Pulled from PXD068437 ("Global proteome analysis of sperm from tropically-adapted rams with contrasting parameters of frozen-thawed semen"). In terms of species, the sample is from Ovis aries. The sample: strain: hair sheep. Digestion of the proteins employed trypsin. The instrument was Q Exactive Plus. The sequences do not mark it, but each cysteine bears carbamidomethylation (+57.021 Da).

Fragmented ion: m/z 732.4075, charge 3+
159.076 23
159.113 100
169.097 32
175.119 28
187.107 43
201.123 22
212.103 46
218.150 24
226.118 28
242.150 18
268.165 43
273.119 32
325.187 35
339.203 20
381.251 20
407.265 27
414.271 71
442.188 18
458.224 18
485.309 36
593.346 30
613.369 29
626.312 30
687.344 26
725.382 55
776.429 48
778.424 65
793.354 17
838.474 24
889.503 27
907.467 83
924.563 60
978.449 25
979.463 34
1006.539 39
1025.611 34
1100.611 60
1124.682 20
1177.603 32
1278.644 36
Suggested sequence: VTEQPAVIVSAPNLYQAPVAK [near certain, 99%]
Mods: none | Theoretical neutral mass: 2194.1998 Da | Precursor error: +0.4 ppm | Explained intensity: 57% | Bonds covered: 12 of 20 | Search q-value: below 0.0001 | Protein match: Uncharacterized protein (IQCN, A0AC11ESG5) | Species: Ovis aries | Observed mass: 2194.201 Da
Identified fragments: 218.150 [y2], 159.113 [y3++], 414.271 [y4], 485.309 [y5], 613.369 [y6], 776.429 [y7], 1100.611 [y10], 201.123 [b2], 458.224 [b4], 626.312 [b6], 725.382 [b7], 838.474 [b8], 159.076 [SA internal], 169.097 [PA internal], 187.107 [VS internal], 212.103 [PN internal], 226.118 [QP internal], 268.165 [PAV internal], 325.187 [PNL internal], 339.203 [APVA internal], 381.251 [PAVI internal], 687.344 [PNLYQA internal]